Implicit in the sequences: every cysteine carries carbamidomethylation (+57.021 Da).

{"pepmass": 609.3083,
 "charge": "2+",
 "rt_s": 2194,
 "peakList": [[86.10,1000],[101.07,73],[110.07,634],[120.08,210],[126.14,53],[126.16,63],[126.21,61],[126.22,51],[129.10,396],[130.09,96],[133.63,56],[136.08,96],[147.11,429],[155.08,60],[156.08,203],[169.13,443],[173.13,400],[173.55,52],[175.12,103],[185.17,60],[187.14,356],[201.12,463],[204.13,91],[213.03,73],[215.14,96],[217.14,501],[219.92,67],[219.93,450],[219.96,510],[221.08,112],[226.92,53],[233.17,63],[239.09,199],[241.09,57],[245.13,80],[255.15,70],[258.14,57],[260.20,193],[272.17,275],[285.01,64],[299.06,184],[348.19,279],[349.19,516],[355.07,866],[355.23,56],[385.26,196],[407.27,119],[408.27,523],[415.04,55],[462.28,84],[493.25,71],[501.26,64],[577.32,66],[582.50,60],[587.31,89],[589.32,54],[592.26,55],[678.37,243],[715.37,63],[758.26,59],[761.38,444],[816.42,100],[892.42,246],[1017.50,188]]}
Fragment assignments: 175.12 = y1, 272.17 = y2, 385.26 = y3, 587.31 = y5, 715.37 = y6, 816.42 = y7, 1017.50 = y10, 201.12 = b2, 258.14 = b3, 255.15 = y2-NH3, 173.13 = a2, 86.10 = imm(L/I), 101.07 = imm(Q)
Peptide candidates: {"LSGGSTQSDIPR": "almost certain, 99%"}
Molecular formula: C49H84N16O20; Calculated monoisotopic mass: 1216.6048 Da; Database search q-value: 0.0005; Taxon: Drosophila melanogaster; Observed mass: 1216.602 Da

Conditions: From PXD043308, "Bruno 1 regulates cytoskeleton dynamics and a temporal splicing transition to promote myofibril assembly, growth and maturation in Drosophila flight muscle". The origin of the sample is Drosophila melanogaster. Experimental condition: material: flight muscle. Protein cleavage by trypsin. The fragmentation method was HCD, and the measurements were made on Q Exactive HF.